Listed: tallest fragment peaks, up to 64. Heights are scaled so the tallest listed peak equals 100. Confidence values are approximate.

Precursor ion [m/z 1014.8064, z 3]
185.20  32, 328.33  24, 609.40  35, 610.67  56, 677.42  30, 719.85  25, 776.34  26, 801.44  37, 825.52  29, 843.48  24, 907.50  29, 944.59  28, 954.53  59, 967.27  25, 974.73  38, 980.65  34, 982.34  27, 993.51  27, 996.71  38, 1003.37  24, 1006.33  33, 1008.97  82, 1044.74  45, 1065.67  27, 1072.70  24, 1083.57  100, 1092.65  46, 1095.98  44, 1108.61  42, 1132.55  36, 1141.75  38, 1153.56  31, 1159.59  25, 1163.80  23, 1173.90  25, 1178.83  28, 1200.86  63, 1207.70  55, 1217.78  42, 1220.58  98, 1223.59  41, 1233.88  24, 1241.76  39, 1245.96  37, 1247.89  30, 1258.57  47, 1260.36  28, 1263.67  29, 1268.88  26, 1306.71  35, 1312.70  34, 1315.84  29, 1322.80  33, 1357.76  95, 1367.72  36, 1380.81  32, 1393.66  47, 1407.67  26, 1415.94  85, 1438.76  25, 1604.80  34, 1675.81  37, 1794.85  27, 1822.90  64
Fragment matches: 609.40 (y5); 825.52 (y7 +TD); 954.53 (y8 +E); 1083.57 (y9 +E); 1220.58 (y10 +H); 1367.72 (y11 +F); 1438.76 (y12 +A); 719.85 (y12^2); 1200.86 (y21^2); 801.44 (y21^3); 1258.57 (y22^2 +D); 1315.84 (y23^2 +N); 1415.94 (y25^2 +AE); 1312.70 (b13); 1604.80 (b15 +YE); 1675.81 (b16 +A); 1822.90 (b17 +F); 980.65 (b18^2 +H); 1217.78 (b22^2); 1163.80 (y20-H2O^2); 185.20 (a2); 1794.85 (a17); 610.67 (y15^3 or y10^2); 1008.97 (precursor-H2O^3)
Rank 1: VLAENDGERAGTVYEAFHEETDLGYTR
Reliability: firm, 99%
Alternatives: none close
Monoisotopic mass: 3041.4003 Da
Residues the ladder does not order: V1-L2, A3-E4, G7-V13, Y14-E15, T21-D22, L23-R27

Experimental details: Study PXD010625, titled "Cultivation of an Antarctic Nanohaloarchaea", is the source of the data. The sample: run type: fraction series; organism: Candidatus Nanohaloarchaeum antarcticus with Halorubrum lacusprofundi (enrichment co-culture); material: cells (whole cell protein extract); extract: SDS-PAGE gel slice, in-gel trypsin digest; fraction: gel slice below 52 kDa. Proteins were proteolysed with trypsin. What were the spectra measured on? Orbitrap Fusion Lumos. The fragment scans are low resolution (about ±0.5 m/z).